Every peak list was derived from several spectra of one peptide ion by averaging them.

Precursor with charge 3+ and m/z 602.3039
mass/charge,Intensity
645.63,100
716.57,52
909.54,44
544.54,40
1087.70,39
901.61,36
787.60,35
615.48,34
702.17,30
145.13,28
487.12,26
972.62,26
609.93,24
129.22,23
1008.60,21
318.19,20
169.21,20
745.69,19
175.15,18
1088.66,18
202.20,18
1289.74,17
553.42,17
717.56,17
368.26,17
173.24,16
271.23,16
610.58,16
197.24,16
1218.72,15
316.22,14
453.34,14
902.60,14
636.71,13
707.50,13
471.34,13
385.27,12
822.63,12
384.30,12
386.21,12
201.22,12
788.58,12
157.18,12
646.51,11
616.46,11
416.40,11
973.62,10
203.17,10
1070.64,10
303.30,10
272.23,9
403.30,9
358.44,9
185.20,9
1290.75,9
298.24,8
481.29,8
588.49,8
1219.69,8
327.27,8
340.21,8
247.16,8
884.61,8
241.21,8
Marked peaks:
129.22 y1-H2O
145.13 b2
202.20 b3
298.24 b4-H2O
303.30 y2
316.22 b4
385.27 b5-H2O
403.30 b5
416.40 y3
487.12 y9 2+
544.54 y4 or y10 2+
609.93 y11 2+
615.48 y5
616.46 y5 13C
645.63 y12 2+
702.17 y13 2+
716.57 y6
717.56 y6 13C
745.69 y14 2+
787.60 y7
788.58 y7 13C
884.61 y8-NH3
901.61 y8
902.60 y8 13C
972.62 y9
973.62 y9 13C
1070.64 y10-NH3
1087.70 y10
1088.66 y10 13C
1218.72 y11
1219.69 y11 13C
1289.74 y12
1290.75 y12 13C
Best match: SGGNSIAMDANATAQLRK
Chance of being right: 99%
Mods: none | Calculated mass: 1803.8897 Da | Intensity explained: 63% | Residues the ladder does not order: S1-G2, A14-Q15, R17-K18

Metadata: This one is from Zea mays. MS/MS fragmentation: HCD. Fragment masses are of low resolution, good to about 0.5 m/z.